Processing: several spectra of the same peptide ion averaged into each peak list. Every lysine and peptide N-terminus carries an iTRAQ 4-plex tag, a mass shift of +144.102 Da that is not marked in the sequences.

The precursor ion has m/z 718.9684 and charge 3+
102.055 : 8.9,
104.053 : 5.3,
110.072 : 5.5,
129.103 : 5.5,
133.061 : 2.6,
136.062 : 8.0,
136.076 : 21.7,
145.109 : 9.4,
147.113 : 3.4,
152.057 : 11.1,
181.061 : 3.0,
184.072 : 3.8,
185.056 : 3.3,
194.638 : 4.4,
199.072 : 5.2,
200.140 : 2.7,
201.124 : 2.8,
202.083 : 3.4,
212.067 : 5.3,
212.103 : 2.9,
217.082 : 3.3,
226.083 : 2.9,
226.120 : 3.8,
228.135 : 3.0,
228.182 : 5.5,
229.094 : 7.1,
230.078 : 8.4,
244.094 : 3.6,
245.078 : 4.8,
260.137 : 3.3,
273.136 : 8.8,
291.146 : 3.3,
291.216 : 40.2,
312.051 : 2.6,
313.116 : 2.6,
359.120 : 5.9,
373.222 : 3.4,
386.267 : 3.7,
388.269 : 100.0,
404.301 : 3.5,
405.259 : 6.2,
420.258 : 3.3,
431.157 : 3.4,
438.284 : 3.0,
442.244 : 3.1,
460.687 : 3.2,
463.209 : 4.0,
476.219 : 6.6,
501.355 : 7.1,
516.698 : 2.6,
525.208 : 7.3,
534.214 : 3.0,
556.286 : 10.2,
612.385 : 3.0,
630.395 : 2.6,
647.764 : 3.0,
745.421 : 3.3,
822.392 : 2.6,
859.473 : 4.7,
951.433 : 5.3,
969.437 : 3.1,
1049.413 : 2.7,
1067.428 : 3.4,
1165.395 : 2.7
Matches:
1. DLS(ph)NTS(ph)NEMNDEIPK, probability 65%
2. DLS(ph)NT(ph)SNEMNDEIPK, probability 30%
3. DLSNT(ph)S(ph)NEMNDEIPK, probability 5%
The peaks do not settle the modification site.
Peak assignments (first sequence): imm(E) 102.055, imm(M) 104.053, whole tag 145.109, y2++ 194.638, int(ND-CO) 202.083, int(DE-CO) 217.082, int(NE-H2O) 226.083, int(ND) 230.078, int(NE) 244.094, int(DE) 245.078, b1 260.137, y1 291.216, int(NDE) 359.120, b2 373.222, y2 388.269, b3-H3PO4 442.244, y3 501.355, b4-H3PO4 556.286, y4-H2O 612.385, y4 630.395, y5 745.421, y6 859.473, b8-H3PO4 1067.428, b8 1165.395

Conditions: In terms of species, the sample is from Plasmodium falciparum. The fragmentation method was HCD.